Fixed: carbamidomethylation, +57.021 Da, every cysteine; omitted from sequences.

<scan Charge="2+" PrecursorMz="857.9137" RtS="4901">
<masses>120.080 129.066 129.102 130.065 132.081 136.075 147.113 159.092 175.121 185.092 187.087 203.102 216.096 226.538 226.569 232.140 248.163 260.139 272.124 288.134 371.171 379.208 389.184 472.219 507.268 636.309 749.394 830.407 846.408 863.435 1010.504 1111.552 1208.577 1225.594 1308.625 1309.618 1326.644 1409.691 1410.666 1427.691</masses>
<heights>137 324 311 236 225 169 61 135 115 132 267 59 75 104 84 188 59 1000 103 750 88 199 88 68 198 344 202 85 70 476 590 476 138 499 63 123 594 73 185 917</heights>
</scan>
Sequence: TWTTNTFNIEQFGR - 0.99
Modifications: none
Monoisotopic mass: 1713.8111 Da
Precursor mass error: +1.0 ppm
Bonds covered: 12 of 13
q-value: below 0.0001
From protein: Flagellin (Ferpe_1849, H9UEF6)
Precursor neutral mass: 1713.813 Da
Ions assigned: a2 at 260.139, y12 at 1427.691, b2 at 288.134, y11 at 1326.644, y8 at 1010.504, y10 at 1225.594, y7 at 863.435, y9 at 1111.552, y5 at 636.309, y6 at 749.394, y3 at 379.208, y4 at 507.268, y2 at 232.140, y12-NH3 at 1410.666, imm F at 120.080, imm W at 159.092, internal TT-H2O at 185.092, y11-NH3 at 1309.618, y1 at 175.121, b3 at 389.184, b3-H2O at 371.171, internal TN at 216.096, y12-H2O at 1409.691, y7-NH3 at 846.408, b4-H2O at 472.219, y11-H2O at 1308.625, internal TT at 203.102

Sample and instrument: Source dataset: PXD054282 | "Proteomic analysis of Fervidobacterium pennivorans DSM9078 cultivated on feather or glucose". The sample derives from Fervidobacterium pennivorans DSM 9078. The sample: strain: DSM 9078; genome: CP003260. Digestion of the proteins employed trypsin. Note that the instrument was Orbitrap Exploris 480.